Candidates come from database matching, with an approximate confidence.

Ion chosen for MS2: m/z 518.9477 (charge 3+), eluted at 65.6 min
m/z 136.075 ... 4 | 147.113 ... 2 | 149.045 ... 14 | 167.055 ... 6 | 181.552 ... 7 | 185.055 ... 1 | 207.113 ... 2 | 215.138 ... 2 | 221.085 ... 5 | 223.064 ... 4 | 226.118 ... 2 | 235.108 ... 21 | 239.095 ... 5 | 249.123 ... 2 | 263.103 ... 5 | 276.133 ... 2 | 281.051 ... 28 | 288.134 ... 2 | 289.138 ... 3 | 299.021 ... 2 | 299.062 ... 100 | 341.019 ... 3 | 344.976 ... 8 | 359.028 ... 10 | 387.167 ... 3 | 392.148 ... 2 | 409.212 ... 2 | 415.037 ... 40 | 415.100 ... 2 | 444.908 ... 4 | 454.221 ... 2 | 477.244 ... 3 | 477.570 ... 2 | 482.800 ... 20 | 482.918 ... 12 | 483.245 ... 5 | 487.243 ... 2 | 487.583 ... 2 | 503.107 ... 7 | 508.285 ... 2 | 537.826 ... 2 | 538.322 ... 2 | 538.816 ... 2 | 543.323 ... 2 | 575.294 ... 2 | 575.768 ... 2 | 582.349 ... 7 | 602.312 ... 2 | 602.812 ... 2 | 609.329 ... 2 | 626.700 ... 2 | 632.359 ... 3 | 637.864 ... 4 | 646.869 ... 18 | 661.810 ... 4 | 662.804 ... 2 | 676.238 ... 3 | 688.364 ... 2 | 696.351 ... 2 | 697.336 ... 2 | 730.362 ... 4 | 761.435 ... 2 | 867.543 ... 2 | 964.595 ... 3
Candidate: DFEAQPPVKPGLTR, very likely
Mods: none
Elemental formula: C70H111N19O21
Theoretical neutral mass: 1553.8202 Da
Cleavages seen: 5 of 13
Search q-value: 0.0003
Protein match: SAM and SH3 domain-containing protein 1 (Sash1, P59808)
Species: Mus musculus
Measured neutral mass: 1553.821 Da
Fragment ions: 543.323 = y(5), 867.543 = y(8) +PVK, 964.595 = y(9) +P, 482.800 = y(9)++, 582.349 = y(11)++ +AQ, 646.869 = y(12)++ +E, 263.103 = b(2) +DF, 392.148 = b(3) +E, 537.826 = y(10)-H2O++, 538.322 = y(10)-NH3++, 637.864 = y(12)-H2O++, 235.108 = a(2)

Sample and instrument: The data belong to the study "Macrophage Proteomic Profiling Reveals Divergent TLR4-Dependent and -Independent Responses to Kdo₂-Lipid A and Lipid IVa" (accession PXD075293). Origin (species): Mus musculus. Immortalized mouse bone-marrow-derived macrophages were stimulated with hexa-acylated Kdo2-lipid A or tetra-acylated lipid IVa extracellularly, by transfection, or by Pam3CSK4 priming followed by transfection (non-canonical inflammasome stimulation), and profiled by label-free proteomics. These runs are a pilot comparing acyloxyacyl hydrolase (AOAH) knockout and wild-type macrophages under double stimulation with Kdo2-lipid A. The sample: strain: immortalized bone-marrow-derived macrophages (iBMDM); material: cells; genotype: wild type; treatment: Pam3CSK4 priming then transfected Kdo2-lipid A (double stimulation); time: 6 h priming then 24 h transfection. The enzyme used for digestion was trypsin. Tandem mass spectra were obtained on LTQ Orbitrap Elite by means of HCD fragmentation.